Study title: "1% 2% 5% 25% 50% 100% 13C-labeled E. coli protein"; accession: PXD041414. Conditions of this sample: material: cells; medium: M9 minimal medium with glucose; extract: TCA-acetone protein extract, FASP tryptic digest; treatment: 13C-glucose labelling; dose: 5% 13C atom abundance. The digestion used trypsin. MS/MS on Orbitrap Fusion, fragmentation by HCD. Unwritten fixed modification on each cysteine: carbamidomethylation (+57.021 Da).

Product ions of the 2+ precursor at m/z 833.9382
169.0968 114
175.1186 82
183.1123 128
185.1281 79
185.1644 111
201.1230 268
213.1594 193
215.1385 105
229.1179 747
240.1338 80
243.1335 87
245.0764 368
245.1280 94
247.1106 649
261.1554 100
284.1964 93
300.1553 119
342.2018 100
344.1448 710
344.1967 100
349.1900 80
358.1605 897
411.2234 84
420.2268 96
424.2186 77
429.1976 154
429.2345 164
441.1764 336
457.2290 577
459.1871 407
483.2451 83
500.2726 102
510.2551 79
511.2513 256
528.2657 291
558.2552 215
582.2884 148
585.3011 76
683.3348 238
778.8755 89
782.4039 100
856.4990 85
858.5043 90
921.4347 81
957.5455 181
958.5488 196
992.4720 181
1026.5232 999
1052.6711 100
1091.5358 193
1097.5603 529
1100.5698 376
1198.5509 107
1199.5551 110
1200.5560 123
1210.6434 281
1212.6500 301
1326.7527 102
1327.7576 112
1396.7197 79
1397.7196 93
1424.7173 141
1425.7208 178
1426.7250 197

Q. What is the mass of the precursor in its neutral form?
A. 1665.862 Da, which is the difference m/z − 1.00728 multiplied by 2.

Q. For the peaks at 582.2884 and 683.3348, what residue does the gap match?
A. The residue matching the gap of 101.0464 is threonine (T), residue mass 101.0477.

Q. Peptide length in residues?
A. 15 amino acid residues.

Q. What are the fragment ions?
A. 261.16: y2 +NK, 424.22: y3 +Y, 511.25: y4 +S, 582.29: y5 +A, 683.33: y6 +T, 782.40: y7 +V, 1026.52: y9 +PF, 1097.56: y10 +A, 1210.64: y11 +L, 229.12: b2 +ID, 358.16: b3 +E, 457.23: b4 +V, 201.12: a2, 429.23: a4, 284.20: VLA internal, 342.20: EVL internal, 344.14: DEV internal, 344.20: PFV internal

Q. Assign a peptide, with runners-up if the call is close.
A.
- IDEVLAPFVTASYNK (prob. 99%)

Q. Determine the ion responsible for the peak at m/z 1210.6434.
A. m/z 1210.6434: y11, the last 11 residues (LAPFVTASYNK), charge 1+.